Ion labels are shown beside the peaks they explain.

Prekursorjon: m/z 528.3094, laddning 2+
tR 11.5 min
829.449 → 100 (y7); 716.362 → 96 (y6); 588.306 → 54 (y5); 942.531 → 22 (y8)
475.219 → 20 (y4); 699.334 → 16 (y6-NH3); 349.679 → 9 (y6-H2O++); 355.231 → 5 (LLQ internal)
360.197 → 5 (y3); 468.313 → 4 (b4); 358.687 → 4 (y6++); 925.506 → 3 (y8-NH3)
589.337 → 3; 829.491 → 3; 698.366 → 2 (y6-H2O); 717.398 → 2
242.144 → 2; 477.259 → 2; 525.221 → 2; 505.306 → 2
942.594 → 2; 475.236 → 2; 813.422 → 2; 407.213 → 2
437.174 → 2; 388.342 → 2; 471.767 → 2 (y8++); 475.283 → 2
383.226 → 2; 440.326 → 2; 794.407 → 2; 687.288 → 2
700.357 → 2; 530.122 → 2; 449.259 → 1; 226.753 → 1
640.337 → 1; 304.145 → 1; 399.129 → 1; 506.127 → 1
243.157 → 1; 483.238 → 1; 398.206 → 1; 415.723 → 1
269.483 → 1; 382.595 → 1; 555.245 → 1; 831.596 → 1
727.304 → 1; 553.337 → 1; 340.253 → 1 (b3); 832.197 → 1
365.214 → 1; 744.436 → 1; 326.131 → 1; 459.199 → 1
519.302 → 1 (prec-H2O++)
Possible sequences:
1) ILLQIDNAR (0.99)
PTMs: none
Elemental formula: C46H82N14O14
Monoisotopic mass: 1054.6135 Da
Precursor mass error: -8.8 ppm
Intensity explained: 84%
Cleavages seen: 6 of 8
Termini: one end was not made by the enzyme

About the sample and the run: Derived from Homo sapiens. Proteins were cut into peptides with trypsin. Spectra were acquired by CID fragmentation; the instrument was timsTOF Pro.